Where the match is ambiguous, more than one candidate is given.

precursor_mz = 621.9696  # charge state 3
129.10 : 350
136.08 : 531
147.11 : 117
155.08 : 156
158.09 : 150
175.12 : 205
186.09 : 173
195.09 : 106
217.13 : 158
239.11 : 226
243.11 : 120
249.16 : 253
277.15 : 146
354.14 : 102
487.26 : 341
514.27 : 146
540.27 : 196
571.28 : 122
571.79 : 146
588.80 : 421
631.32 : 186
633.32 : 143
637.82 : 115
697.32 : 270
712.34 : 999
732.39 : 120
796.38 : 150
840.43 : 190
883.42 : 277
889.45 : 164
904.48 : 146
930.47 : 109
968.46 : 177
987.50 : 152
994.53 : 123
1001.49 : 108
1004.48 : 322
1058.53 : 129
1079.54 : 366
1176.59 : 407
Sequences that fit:
  YNQQGPPPVGMAHPQSR	85%
Modified residues: none
Precursor error: +1.3 ppm
Explained intensity: 33%
Cleavages seen: 5 of 16
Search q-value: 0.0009
Taxon: Mytilus edulis
Measured neutral mass: 1862.887 Da
Peak labels:
  175.12 y1+
  487.26 y4+
  883.42 y8+
  1079.54 y10+
  540.27 y10++
  1176.59 y11+
  588.80 y11++
  158.09 y1-NH3+
  136.08 imm Y

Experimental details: The sample was taken from Mytilus edulis. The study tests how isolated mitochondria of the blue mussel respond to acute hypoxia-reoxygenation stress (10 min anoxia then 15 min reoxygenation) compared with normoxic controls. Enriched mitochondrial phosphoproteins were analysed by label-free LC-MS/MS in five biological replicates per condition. Experimental condition: material: digestive gland mitochondria; extract: phosphoprotein enrichment; treatment: hypoxia-reoxygenation (10 min anoxia, 15 min reoxygenation). Enzyme used for proteolysis: trypsin. The mass spectrometer was Q Exactive.